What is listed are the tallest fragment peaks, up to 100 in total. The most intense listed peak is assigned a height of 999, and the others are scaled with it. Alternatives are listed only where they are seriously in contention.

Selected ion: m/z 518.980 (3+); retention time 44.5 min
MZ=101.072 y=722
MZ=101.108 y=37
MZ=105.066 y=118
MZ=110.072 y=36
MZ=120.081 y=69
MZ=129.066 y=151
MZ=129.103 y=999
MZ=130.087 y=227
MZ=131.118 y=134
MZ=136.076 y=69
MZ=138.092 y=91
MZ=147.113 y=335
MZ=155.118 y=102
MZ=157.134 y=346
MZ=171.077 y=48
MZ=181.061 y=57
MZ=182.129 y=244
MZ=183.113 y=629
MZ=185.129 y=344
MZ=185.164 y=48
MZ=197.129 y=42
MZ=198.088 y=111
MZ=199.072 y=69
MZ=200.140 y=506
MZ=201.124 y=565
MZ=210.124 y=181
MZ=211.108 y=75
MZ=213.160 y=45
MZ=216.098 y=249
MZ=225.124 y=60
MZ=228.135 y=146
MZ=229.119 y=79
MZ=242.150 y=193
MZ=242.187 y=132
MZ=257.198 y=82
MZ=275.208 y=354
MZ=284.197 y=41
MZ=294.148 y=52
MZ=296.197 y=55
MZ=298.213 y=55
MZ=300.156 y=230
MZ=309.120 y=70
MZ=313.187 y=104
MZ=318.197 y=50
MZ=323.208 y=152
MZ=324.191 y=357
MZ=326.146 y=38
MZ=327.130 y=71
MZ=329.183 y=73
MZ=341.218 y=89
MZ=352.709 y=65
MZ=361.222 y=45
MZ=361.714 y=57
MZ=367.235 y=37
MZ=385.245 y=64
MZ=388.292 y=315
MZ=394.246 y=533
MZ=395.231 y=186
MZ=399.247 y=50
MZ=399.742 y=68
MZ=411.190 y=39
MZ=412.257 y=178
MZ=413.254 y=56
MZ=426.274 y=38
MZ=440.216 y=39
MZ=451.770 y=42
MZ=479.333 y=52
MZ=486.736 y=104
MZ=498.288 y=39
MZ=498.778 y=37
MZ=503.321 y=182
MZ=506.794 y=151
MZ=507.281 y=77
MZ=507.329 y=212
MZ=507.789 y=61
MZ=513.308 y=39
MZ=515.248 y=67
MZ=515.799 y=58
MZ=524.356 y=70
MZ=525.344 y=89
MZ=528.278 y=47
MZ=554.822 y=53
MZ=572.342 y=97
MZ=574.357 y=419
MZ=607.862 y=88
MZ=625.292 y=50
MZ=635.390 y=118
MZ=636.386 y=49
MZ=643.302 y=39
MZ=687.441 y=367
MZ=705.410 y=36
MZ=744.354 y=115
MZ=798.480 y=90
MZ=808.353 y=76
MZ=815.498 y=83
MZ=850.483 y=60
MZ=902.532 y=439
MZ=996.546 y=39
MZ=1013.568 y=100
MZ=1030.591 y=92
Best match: QLVALLKDEERLK [0.90]
Explained intensity: 40% | Cleavages seen: 5 of 12 | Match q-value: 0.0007 | Protein: Epsin-2 (EPN2, O95208) | Residues: 129-141
Ion assignments: y1-H2O+ at 129.10 | a1+ at 101.07 | b4-H2O+ at 394.25 | y3-NH3++ at 200.14 | b3-NH3+ at 324.19 | y1+ at 147.11 | y1-NH3+ at 130.09 | b5-H2O+ at 507.33 | b2+ at 242.15 | b4-NH3+ at 395.23 | b4+ at 412.26 | b3-H2O+ at 323.21 | y8-H2O++ at 506.79 | y2-H2O+ at 242.19 | y8-NH3+ at 1013.57 | y9++ at 572.34 | y8+ at 1030.59 | b3+ at 341.22 | b5+ at 525.34 | y10++ at 607.86 | y8-NH3++ at 507.28 | y5-NH3++ at 329.18 | b2-NH3+ at 225.12 | y8++ at 515.80 | internal-ALL at 298.21 | internal-EERL at 528.28 | internal-LVA at 284.20 | prec-NH3+++ at 513.31 | imm. K at 101.11

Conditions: Experimental condition: organism: Homo sapiens; hepatitis C virus; strain: Huh7.5; material: cell lysate streptavidin pull-down; extract: biotinylated proteins, streptavidin enrichment, in-gel trypsin digest. The proteins underwent trypsin digestion. Spectra from Q Exactive, fragmentation method HCD.